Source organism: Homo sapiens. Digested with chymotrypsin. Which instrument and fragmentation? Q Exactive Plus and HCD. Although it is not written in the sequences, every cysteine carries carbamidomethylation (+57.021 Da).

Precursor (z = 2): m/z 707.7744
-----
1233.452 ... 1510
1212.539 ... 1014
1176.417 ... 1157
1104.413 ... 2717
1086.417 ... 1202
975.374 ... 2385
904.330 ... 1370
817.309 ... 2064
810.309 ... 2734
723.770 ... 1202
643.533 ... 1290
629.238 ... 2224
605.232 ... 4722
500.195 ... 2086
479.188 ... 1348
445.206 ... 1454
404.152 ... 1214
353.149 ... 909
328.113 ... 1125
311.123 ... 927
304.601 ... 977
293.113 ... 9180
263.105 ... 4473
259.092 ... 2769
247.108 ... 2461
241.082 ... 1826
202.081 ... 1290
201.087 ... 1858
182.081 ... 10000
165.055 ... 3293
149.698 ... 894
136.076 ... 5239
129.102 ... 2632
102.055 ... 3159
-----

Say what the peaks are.
182.081 is y(1) | 311.123 is y(2) | 810.309 is y(7) | 202.081 is b(2) | 445.206 is b(4) | 605.232 is b(5) | 817.309 is b(7) | 904.330 is b(8) | 975.374 is b(9) | 1104.413 is b(10) | 1233.452 is b(11) | 293.113 is y(2)-H2O | 479.188 is b(9)-H2O++ | 1086.417 is b(10)-H2O | 201.087 is AE internal | 241.082 is EE-H2O internal | 259.092 is EE internal | 500.195 is PDSAE internal | 629.238 is PDSAEE internal | 102.055 is E immonium | 136.076 is Y immonium

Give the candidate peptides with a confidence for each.
SNKDCPDSAEEY
Confidence in the match: 0.99

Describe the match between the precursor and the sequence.
The m/z calculates to 707.7750, so the error is -0.8 ppm.